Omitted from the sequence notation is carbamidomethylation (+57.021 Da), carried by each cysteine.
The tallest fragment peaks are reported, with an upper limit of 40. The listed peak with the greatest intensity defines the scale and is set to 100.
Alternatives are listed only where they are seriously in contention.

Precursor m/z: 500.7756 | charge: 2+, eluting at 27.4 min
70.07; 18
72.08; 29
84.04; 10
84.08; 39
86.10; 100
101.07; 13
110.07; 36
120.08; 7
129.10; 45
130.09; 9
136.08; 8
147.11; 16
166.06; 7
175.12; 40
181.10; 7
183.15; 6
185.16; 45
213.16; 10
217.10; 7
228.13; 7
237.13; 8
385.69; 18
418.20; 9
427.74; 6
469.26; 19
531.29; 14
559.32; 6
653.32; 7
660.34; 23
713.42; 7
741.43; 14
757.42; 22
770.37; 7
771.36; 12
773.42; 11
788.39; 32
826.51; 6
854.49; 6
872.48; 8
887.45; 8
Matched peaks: imm. V at 72.08, imm. E-H2O at 84.04, imm. L/I at 86.10, imm. Q at 101.07, y1 at 175.12, a2 at 185.16, b2 at 213.16, int VQ at 228.13, y6-H2O 2+ at 385.69, y3 at 418.20, y4 at 531.29, y5 at 660.34, y6-H2O at 770.37, y6-NH3 at 771.36, y6 at 788.39, y7 at 887.45
Leading candidate: IVQELNER (confidence 99%)
Modified residues: none | Formula: C42H73N13O15 | Backbone bonds with an ion: 6 of 7 | Protein match: Uncharacterized protein (DPMN_129293, A0A9D4JY50)

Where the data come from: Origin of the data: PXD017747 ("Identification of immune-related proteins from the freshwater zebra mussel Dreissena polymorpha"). In terms of species, the sample is from Dreissena polymorpha. Protease: trypsin. Note that the instrument was Q Exactive HF.